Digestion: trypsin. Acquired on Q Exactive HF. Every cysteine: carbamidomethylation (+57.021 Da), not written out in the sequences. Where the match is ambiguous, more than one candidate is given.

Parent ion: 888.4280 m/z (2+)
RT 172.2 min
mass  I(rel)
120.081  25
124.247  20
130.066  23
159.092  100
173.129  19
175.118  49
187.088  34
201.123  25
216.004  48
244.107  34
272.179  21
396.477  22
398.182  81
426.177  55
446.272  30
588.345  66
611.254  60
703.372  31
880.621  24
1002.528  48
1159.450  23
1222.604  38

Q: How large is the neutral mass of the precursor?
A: Subtract 1.00728 from the m/z and multiply the result by 2: 1774.841 Da.

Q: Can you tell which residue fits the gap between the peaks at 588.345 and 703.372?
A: The peaks are 115.027 apart, matching aspartate (D) with residue mass 115.027.

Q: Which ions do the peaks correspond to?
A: {"imm W": 159.092, "a4": 398.182, "y6": 588.345, "b6": 611.254, "b4": 426.177, "y1": 175.118, "y9": 1002.528, "y11": 1222.604, "int GW": 244.107, "y7": 703.372, "y4": 446.272}

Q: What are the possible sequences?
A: {"[Gln->pyro-Glu]-QAGWQGYWIDAASALR": "99%"}

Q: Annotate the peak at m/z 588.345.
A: m/z 588.345, ion y6, the last 6 residues (AASALR), charge 1+.

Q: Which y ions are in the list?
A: y1, y4, y6, y7, y9 and y11.